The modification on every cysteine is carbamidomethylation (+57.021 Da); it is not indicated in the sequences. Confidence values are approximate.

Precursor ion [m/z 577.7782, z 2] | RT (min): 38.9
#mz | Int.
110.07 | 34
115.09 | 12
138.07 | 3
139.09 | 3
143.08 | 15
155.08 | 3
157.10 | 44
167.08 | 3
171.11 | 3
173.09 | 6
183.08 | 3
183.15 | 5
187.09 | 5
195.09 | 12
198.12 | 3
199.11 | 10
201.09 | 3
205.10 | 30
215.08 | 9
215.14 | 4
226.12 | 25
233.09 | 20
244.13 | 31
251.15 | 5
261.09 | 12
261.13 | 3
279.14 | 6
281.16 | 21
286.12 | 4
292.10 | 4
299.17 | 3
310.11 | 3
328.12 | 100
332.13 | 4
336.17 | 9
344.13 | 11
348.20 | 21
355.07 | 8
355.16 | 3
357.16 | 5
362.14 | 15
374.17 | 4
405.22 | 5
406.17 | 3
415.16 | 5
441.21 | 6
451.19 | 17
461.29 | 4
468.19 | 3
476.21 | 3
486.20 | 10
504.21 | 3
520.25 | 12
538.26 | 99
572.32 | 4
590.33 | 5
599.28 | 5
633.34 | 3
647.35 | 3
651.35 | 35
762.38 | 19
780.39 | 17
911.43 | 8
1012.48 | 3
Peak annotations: y3 328.12, y5 538.26, y6 651.35, Imm-H 110.07, b3 244.13, internal TM-CO 205.10, b3-H2O 226.12, internal PIH 348.20, internal TM 233.09, y7-H2O 762.38, y7 780.39, b2 143.08, internal TME 362.14, a2 115.09, internal HG 195.09, internal ME 261.09, internal TME-H2O 344.13, b5-H2O 486.20, internal TM-H2O 215.08, y8 911.43, y4 441.21, internal AT 173.09, internal IH 251.15, b4-H2O 357.16, b6-H2O 599.28, internal PIHG 405.22, internal IPIH 461.29, internal MEI 374.17, a5 476.21, y9 1012.48, y3-H2O 310.11, b5 504.21, internal AT-H2O 155.08
Peptide: AATMEIPIHGN[Deamidated] (secure)
Modifications: deamidation on N11
Elemental formula: C49H79N13O17S
Monoisotopic mass: 1153.5438 Da
Matched intensity: 74%
Bonds covered: 7 of 10
From protein: Arfaptin-2 (ARFIP2, P53365)
Position in protein: 9-19
Protein's organism: Homo sapiens
Neutral mass: 1153.542 Da
Residues the ladder does not order: H9-N11

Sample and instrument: Organism: Homo sapiens. Acquired with HCD fragmentation.